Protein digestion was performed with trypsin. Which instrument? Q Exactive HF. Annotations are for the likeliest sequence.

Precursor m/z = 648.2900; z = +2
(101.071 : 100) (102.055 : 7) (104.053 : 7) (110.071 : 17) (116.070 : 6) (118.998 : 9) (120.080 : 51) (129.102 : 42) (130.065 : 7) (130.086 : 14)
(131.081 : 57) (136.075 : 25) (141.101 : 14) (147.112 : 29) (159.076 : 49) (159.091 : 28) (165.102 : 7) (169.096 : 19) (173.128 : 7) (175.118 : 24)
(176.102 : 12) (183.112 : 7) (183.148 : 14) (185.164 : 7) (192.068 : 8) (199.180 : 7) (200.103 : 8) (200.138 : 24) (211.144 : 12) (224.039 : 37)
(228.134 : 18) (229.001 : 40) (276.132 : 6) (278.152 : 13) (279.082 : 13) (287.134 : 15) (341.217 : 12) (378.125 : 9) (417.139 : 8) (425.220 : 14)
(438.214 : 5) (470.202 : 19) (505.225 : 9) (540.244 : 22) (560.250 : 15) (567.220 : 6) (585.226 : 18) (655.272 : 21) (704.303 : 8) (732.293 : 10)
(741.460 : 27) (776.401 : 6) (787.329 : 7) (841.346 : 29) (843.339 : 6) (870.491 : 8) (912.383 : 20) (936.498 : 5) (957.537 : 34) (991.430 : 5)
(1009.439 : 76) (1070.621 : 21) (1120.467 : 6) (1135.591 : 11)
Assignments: [(101.071, "immonium Q"), (104.053, "immonium M"), (120.080, "immonium F"), (129.102, "y1-H2O"), (130.086, "y1-NH3"), (131.081, "a2"), (141.101, "internal-PA-CO"), (147.112, "y1"), (159.076, "b2"), (159.091, "immonium W"), (169.096, "internal-PA"), (200.103, "internal-AQ"), (278.152, "y2"), (287.134, "b3"), (378.125, "internal-DDF"), (417.139, "internal-WDD"), (425.220, "y3"), (470.202, "internal-PAWD"), (505.225, "y8^2"), (540.244, "y4"), (560.250, "y9-H2O^2"), (585.226, "internal-PAWDD"), (655.272, "y5"), (732.293, "internal-PAWDDF"), (841.346, "y6"), (912.383, "y7"), (991.430, "y8-H2O"), (1009.439, "y8"), (1120.467, "y9-NH3")]
What it could be:
1. SAQPAWDDFMK: 0.99
Modified residues: none
Error: +0.2 ppm
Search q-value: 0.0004
Residues whose order the peaks leave open: S1-A2